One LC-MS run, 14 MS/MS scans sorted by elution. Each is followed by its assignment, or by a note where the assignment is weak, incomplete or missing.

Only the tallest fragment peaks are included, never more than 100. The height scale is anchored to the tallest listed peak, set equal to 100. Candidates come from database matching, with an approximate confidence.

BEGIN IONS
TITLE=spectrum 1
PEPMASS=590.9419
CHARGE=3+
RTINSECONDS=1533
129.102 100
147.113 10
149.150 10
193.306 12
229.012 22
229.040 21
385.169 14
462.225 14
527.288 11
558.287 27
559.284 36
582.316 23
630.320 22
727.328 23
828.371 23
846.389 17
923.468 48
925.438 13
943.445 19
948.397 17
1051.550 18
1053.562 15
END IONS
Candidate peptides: {"KEADPGETPSEAPSEAR": "90%"}
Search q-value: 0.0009
Labelled peaks:
m/z 385.169: int(PGET)
m/z 462.225: y4
m/z 559.284: y5
m/z 630.320: y6
m/z 727.328: b7
m/z 828.371: b8
m/z 846.389: y8
m/z 925.438: b9
m/z 943.445: y9

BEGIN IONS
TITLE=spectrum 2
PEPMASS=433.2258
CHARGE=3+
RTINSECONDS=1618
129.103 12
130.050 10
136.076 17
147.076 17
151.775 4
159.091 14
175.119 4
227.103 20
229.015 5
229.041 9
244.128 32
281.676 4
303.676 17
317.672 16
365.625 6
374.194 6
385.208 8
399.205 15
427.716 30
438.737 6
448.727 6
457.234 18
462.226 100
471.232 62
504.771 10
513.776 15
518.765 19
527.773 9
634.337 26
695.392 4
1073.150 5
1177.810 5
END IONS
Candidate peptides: {"PARTAHYGSLPQ": "99%"}
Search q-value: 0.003
Labelled peaks:
m/z 130.050: y1-NH3
m/z 136.076: Y immonium
m/z 147.076: y1
m/z 227.103: y2-NH3
m/z 244.128: y2
m/z 317.672: b6²⁺
m/z 399.205: b7²⁺
m/z 427.716: b8²⁺
m/z 462.226: b9-H2O²⁺
m/z 471.232: b9²⁺
m/z 518.765: b10-H2O²⁺
m/z 527.773: b10²⁺
m/z 634.337: b6

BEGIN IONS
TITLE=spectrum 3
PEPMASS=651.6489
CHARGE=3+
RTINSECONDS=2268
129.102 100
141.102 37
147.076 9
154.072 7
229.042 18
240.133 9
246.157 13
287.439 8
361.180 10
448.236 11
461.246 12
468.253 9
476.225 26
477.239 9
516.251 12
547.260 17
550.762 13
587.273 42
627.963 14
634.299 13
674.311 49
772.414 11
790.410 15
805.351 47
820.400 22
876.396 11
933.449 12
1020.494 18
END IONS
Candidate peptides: {"KQFLSE[Carbamidomethyl]TEKMSPEDRA": "35%", "[Carbamidomethyl]-KQFLSETEKMSPEDRA": "10%", "something unlisted": "55%"}
Labelled peaks, taking the likeliest candidate:
m/z 240.133: b2-NH3
m/z 246.157: y2
m/z 361.180: y3
m/z 587.273: y5
m/z 674.311: y6
m/z 790.410: b6
m/z 805.351: y7
m/z 933.449: y8
m/z 1020.494: b8

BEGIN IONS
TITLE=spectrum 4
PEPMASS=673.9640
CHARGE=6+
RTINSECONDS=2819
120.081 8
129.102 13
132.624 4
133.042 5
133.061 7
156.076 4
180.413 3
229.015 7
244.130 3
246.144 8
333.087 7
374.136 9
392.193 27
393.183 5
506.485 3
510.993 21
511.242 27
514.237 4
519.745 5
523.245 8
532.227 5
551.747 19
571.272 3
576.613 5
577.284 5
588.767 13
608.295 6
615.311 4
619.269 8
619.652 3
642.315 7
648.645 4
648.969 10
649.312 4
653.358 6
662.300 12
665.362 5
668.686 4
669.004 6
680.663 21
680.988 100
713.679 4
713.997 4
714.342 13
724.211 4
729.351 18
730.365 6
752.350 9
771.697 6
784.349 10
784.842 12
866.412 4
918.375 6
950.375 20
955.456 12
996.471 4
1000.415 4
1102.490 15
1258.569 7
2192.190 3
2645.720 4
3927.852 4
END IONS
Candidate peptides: {"KDSAQRDDM[Oxidation]IFEDC[Carbamidomethyl]GDVPSEPKERGDFN[Deamidated]HERGER": "85%", "something unlisted": "15%"}
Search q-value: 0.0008
Labelled peaks:
m/z 120.081: F immonium
m/z 133.042: C(cam) immonium
m/z 244.130: b2
m/z 333.087: int(DC[Carbamidomethyl]G)
m/z 392.193: y6²⁺
m/z 514.237: y8-H2O²⁺
m/z 523.245: y8²⁺
m/z 532.227: b9²⁺
m/z 576.613: y14³⁺
m/z 588.767: b10²⁺
m/z 648.645: y16³⁺
m/z 662.300: b11²⁺
m/z 680.988: y17³⁺
m/z 713.997: y18³⁺
m/z 752.350: y19³⁺
m/z 784.349: b13²⁺
m/z 950.375: b16²⁺

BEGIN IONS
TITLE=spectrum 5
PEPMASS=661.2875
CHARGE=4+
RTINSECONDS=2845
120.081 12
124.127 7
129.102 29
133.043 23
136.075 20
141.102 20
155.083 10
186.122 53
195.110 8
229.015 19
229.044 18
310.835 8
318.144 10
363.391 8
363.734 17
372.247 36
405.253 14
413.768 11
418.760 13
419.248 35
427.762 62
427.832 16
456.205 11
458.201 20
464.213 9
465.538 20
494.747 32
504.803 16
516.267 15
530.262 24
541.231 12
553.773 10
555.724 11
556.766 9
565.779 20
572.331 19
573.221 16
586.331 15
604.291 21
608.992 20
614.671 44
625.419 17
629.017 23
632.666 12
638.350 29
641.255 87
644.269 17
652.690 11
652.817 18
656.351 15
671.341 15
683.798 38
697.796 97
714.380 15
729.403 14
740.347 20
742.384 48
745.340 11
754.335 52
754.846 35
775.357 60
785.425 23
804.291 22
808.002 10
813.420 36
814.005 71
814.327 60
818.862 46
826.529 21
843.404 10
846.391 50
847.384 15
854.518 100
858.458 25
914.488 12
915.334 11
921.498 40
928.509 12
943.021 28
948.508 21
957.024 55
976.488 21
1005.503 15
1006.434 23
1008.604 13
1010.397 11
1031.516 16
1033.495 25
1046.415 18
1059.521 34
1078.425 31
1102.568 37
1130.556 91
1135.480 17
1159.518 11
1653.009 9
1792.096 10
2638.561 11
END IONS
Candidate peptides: {"KVHTEC[Carbamidomethyl]C[Carbamidomethyl]H[Carbamidomethyl]GDLLEC[Carbamidomethyl]ADDRADLA": "10%", "K[Carbamidomethyl]VHTEC[Carbamidomethyl]C[Carbamidomethyl]HGDLLEC[Carbamidomethyl]ADDRADLA": "10%", "KVH[Carbamidomethyl]TEC[Carbamidomethyl]C[Carbamidomethyl]HGDLLEC[Carbamidomethyl]ADDRADLA": "5%", "KVHTEC[Carbamidomethyl]C[Carbamidomethyl]HGD[Carbamidomethyl]LLEC[Carbamidomethyl]ADDRADLA": "5%", "something unlisted": "70%"}
Labelled peaks, taking the likeliest candidate:
m/z 133.043: C(cam) immonium
m/z 458.201: b7²⁺
m/z 465.538: b11³⁺
m/z 641.255: b10²⁺
m/z 697.796: b11²⁺
m/z 745.340: b12-H2O²⁺
m/z 754.335: b12²⁺
m/z 775.357: y7
m/z 814.005: b20³⁺
m/z 818.862: b13²⁺
m/z 846.391: y8
m/z 1006.434: y9
m/z 1135.480: y10

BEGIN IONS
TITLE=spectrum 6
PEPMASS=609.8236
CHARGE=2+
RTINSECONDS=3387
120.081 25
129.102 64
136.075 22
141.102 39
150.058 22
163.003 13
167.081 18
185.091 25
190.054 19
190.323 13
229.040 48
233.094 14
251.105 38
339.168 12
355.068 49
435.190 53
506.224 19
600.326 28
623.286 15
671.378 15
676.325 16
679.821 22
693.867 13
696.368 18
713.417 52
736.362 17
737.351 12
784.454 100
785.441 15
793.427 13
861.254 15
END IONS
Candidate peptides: {"KE[Carbamidomethyl]ITALAPSTM": "60%", "[Carbamidomethyl]-KEITALAPSTM": "5%", "something unlisted": "35%"}
Labelled peaks, taking the likeliest candidate:
m/z 150.058: y1
m/z 233.094: y2-H2O
m/z 251.105: y2
m/z 435.190: y4
m/z 506.224: y5
m/z 713.417: b6
m/z 784.454: b7

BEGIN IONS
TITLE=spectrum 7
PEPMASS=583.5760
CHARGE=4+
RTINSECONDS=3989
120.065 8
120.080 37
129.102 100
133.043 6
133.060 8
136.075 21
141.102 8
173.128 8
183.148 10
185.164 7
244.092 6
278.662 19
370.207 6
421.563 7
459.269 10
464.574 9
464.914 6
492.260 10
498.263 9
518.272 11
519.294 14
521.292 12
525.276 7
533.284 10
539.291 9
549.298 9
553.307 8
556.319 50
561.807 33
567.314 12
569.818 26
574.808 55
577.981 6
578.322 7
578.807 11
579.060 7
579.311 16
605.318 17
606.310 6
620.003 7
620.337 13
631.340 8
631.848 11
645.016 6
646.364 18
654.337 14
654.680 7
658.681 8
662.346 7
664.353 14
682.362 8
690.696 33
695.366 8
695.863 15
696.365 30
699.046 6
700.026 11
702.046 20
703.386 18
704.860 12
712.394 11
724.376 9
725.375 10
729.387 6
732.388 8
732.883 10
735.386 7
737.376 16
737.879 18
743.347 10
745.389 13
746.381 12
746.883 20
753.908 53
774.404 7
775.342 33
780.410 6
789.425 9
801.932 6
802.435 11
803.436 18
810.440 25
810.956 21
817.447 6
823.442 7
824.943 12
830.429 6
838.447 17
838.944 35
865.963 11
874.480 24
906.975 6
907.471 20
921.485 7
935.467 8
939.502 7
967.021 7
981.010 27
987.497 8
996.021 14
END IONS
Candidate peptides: {"KVLN[Deamidated]QQLTNHIRDTLPGLRN": "60%", "KVLNQ[Deamidated]QLTNHIRDTLPGLRN": "35%"}
Labelled peaks, taking the likeliest candidate:
m/z 133.060: y1
m/z 278.662: y5²⁺
m/z 370.207: int(QQL)
m/z 459.269: y4
m/z 521.292: y9²⁺
m/z 539.291: y5-NH3
m/z 556.319: y5
m/z 567.314: b5-NH3
m/z 646.364: y11²⁺
m/z 664.353: y17³⁺
m/z 695.366: b6-NH3
m/z 702.046: y18³⁺
m/z 703.386: y12²⁺
m/z 712.394: b6
m/z 745.389: y13-NH3²⁺
m/z 753.908: y13²⁺
m/z 801.932: y14-NH3²⁺
m/z 802.435: y14-NH3²⁺ 13C
m/z 823.442: b14-NH3²⁺
m/z 865.963: y15-NH3²⁺
m/z 874.480: y15²⁺
m/z 996.021: y17²⁺

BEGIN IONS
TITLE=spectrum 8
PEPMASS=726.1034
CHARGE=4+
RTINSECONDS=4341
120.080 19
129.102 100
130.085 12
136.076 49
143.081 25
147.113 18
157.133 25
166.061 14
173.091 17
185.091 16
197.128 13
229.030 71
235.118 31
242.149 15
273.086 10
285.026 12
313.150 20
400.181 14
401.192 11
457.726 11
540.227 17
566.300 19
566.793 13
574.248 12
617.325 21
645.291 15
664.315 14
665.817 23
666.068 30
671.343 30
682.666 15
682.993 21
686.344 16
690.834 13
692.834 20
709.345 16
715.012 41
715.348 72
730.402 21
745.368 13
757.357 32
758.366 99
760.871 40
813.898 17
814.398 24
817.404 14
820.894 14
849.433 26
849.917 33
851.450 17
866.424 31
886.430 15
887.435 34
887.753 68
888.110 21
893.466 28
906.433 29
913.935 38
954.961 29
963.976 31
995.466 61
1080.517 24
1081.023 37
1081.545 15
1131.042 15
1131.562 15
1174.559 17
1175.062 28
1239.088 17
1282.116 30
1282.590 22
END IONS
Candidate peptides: {"AAVPSGASTGIYEALELRDNDKTRYM[Oxidation]G": "90%"}
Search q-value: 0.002
Labelled peaks:
m/z 136.076: Y immonium
m/z 143.081: b2
m/z 242.149: b3
m/z 313.150: int(PSGA)
m/z 400.181: int(PSGAS)
m/z 665.817: y24⁴⁺
m/z 666.068: y24⁴⁺ 13C
m/z 692.834: y11²⁺
m/z 757.357: y12²⁺
m/z 813.898: y13²⁺
m/z 814.398: y13²⁺ 13C
m/z 887.435: y24³⁺
m/z 913.935: y15²⁺
m/z 995.466: y16²⁺
m/z 1080.517: y18²⁺
m/z 1081.023: y18²⁺ 13C
m/z 1131.042: y19²⁺
m/z 1174.559: y20²⁺
m/z 1175.062: y20²⁺ 13C
m/z 1282.116: y23²⁺

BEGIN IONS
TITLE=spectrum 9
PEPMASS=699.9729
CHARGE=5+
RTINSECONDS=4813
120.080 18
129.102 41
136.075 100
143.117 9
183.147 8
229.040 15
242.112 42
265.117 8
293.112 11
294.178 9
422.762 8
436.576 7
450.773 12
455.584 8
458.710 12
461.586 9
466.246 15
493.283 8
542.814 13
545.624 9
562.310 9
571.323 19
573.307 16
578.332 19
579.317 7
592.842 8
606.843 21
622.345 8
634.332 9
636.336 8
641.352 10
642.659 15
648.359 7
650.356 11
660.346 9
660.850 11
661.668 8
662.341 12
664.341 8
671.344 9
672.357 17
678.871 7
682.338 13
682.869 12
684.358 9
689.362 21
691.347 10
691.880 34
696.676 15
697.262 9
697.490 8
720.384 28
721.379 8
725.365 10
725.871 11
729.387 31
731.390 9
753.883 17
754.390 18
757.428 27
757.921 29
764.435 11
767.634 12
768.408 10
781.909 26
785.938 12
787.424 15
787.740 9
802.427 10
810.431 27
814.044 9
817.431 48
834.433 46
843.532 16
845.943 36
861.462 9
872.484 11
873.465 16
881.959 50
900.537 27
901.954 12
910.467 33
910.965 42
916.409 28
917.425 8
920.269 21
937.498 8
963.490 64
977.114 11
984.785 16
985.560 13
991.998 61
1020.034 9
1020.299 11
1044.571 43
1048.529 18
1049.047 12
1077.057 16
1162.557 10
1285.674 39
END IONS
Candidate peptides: no reliable match

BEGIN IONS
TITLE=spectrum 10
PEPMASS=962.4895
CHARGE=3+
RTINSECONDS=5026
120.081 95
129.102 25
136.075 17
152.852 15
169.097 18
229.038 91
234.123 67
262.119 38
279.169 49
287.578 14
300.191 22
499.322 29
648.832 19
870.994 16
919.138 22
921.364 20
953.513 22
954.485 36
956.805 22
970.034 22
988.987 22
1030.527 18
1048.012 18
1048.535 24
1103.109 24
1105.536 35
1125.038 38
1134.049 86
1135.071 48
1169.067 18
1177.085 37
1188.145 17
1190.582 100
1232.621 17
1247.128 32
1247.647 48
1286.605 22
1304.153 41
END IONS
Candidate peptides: {"KKIEPELDGSAQVTSHDASTN[Deamidated]GLINFI": "80%", "something unlisted": "20%"}
Labelled peaks:
m/z 120.081: F immonium
m/z 129.102: b2²⁺
m/z 234.123: int(NF-CO)
m/z 262.119: int(NF)
m/z 279.169: y2
m/z 499.322: b4
m/z 648.832: b12²⁺
m/z 953.513: b8
m/z 956.805: parent-NH3³⁺
m/z 988.987: b19-NH3²⁺
m/z 1048.012: b20²⁺
m/z 1105.536: b21²⁺
m/z 1125.038: b22-H2O²⁺
m/z 1134.049: b22²⁺
m/z 1190.582: b23²⁺
m/z 1247.128: b24²⁺
m/z 1304.153: b25²⁺

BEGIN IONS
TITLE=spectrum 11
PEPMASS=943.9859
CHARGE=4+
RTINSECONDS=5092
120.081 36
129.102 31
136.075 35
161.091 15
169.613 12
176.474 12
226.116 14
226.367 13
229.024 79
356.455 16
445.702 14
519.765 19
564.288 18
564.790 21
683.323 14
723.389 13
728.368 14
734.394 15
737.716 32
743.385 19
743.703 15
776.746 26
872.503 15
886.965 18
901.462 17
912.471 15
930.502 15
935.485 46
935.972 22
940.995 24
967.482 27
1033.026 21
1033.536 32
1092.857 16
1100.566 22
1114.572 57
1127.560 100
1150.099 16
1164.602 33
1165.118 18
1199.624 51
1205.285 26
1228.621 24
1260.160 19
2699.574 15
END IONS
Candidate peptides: {"KN[Deamidated]GRVEIIANDQGNRITPSYVAFTPEGERLIGDAA": "25%", "KNGRVEIIAN[Deamidated]DQGNRITPSYVAFTPEGERLIGDAA": "10%", "KNGRVEIIANDQGN[Deamidated]RITPSYVAFTPEGERLIGDAA": "10%", "something unlisted": "55%"}
Labelled peaks, taking the likeliest candidate:
m/z 120.081: F immonium
m/z 136.075: Y immonium
m/z 161.091: y2
m/z 226.116: b2-H2O
m/z 564.288: y11²⁺
m/z 564.790: y11²⁺ 13C
m/z 743.385: b20³⁺
m/z 901.462: y9
m/z 940.995: b17²⁺
m/z 1033.026: b19²⁺
m/z 1033.536: b19²⁺ 13C
m/z 1114.572: b20²⁺
m/z 1127.560: y11
m/z 1199.624: b22²⁺
m/z 1228.621: y12

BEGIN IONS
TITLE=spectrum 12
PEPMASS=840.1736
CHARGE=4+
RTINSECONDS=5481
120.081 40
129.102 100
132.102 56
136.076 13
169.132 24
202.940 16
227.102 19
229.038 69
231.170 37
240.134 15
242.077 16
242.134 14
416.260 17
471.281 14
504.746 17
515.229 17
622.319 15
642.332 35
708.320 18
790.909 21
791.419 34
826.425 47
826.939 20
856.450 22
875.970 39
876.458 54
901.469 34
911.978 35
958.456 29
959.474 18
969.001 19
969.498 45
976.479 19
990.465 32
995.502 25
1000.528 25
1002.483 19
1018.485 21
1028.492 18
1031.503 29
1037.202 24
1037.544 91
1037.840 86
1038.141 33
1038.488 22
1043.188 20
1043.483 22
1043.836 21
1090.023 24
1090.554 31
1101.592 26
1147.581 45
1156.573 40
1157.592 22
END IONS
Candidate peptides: {"KQTIGN[Deamidated]SC[Carbamidomethyl]GTIGLIHAVANNQDKLGFEDGSVL": "45%", "KQTIGNSC[Carbamidomethyl]GTIGLIHAVAN[Deamidated]NQDKLGFEDGSVL": "25%", "KQ[Deamidated]TIGNSC[Carbamidomethyl]GTIGLIHAVANNQDKLGFEDGSVL": "10%", "something unlisted": "20%"}
Labelled peaks, taking the likeliest candidate:
m/z 120.081: b2-H2O²⁺
m/z 132.102: y1
m/z 231.170: y2
m/z 240.134: b2-NH3
m/z 791.419: b15²⁺
m/z 826.939: b16²⁺
m/z 876.458: b17²⁺
m/z 911.978: b18²⁺
m/z 969.001: b19²⁺
m/z 1043.188: b30³⁺
m/z 1090.554: y21-NH3²⁺
m/z 1147.581: b22²⁺

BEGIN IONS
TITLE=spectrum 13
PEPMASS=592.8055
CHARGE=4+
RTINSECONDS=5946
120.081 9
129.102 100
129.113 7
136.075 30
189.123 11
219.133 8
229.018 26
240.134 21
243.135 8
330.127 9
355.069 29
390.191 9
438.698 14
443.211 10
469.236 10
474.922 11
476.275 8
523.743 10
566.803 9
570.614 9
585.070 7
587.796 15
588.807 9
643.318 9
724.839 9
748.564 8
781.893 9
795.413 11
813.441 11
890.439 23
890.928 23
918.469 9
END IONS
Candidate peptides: {"KAM[Oxidation]REEN[Deamidated]GLKYIEEAIEKLS": "85%", "something unlisted": "15%"}
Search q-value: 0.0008
Labelled peaks:
m/z 129.113: R immonium
m/z 136.075: Y immonium
m/z 219.133: y2
m/z 243.135: b4-H2O²⁺
m/z 330.127: int(EEA)
m/z 438.698: b7²⁺
m/z 443.211: int(IEEA)
m/z 476.275: y4
m/z 523.743: b9²⁺
m/z 587.796: b10²⁺
m/z 588.807: y10-H2O²⁺
m/z 781.893: b13-NH3²⁺
m/z 795.413: y14-H2O²⁺
m/z 890.439: b15²⁺
m/z 918.469: y8

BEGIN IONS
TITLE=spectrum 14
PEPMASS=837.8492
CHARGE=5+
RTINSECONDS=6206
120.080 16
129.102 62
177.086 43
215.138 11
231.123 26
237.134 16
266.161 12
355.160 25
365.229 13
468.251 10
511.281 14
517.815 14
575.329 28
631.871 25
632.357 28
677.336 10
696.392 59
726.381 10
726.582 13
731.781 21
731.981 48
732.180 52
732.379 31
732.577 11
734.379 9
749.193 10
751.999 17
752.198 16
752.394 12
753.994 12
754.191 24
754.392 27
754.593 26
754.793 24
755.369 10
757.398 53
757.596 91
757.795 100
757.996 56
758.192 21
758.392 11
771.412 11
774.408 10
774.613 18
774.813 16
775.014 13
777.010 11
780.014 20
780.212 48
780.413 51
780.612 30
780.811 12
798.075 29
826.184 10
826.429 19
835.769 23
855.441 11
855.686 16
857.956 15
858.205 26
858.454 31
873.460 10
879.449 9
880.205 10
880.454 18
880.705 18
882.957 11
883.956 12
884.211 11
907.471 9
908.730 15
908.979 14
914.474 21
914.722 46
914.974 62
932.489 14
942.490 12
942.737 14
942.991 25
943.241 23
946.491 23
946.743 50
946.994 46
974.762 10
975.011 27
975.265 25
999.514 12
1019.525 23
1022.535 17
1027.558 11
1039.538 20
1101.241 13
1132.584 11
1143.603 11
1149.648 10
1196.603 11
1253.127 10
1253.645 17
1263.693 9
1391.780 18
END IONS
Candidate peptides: {"KHVPRAVFVDLEPTVIDEIRN[Deamidated]GPYRQLFHPEQLITG": "35%", "something unlisted": "65%"}
Labelled peaks:
m/z 120.080: F immonium
m/z 177.086: y2
m/z 266.161: b2
m/z 365.229: b3
m/z 517.815: b9²⁺
m/z 575.329: b10²⁺
m/z 631.871: b11²⁺
m/z 696.392: b12²⁺
m/z 1143.603: b29³⁺
m/z 1149.648: b10
m/z 1391.780: b12

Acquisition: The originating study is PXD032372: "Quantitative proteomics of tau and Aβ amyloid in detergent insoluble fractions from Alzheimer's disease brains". Species sampled: Homo sapiens. Sarkosyl-insoluble pellets from frontal cortex of Alzheimer's disease brains were analysed by quantitative proteomics to measure amyloid-beta and tau peptides and their modifications. All runs are from AD brains; there is no control group. Digest: Lys-N. Acquired on Orbitrap Eclipse with HCD.